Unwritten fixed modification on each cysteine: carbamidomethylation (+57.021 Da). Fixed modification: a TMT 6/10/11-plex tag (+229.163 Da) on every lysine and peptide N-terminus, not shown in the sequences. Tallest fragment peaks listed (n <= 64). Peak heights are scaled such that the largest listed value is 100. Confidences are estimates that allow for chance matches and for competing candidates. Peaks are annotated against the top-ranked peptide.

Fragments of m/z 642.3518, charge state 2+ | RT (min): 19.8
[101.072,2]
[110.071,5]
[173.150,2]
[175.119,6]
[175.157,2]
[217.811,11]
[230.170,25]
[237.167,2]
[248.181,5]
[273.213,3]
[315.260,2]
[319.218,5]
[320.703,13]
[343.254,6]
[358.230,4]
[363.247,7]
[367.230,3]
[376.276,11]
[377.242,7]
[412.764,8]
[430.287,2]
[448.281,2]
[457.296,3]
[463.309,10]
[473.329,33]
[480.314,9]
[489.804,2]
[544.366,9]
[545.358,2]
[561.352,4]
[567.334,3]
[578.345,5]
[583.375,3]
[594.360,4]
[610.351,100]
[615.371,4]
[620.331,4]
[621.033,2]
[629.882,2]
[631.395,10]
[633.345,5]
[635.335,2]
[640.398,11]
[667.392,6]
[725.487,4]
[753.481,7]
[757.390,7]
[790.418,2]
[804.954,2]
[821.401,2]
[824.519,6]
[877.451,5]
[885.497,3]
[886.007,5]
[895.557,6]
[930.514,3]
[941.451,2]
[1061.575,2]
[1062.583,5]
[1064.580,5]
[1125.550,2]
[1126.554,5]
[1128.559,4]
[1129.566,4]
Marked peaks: y1 376.276; y2 463.309; y3 578.345; y6 941.451; b1 343.254; b2 430.287; b5 821.401; y5-CH4SO 790.418; y6-CH4SO 877.451; a1 315.260; p-CH4SO++ 610.351; p-H2O++ 633.345; intact tag 230.170
Match: LSM[Oxidation]EDSK
Confidence in the match: 55%
Close rivals: ISM[Oxidation]EN[Deamidated]SK 10%
Another sequence also explains some of the peaks.
Precursor neutral mass: 1282.689 Da

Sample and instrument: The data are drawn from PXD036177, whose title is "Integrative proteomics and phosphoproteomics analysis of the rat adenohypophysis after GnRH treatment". Sample: Rattus norvegicus. The sample: material: adenohypophysis; multiplexed conditions: negative control and GnRH (gonadorelin) treated. Proteins were cut into peptides with trypsin. Instrument: Q Exactive HF, HCD.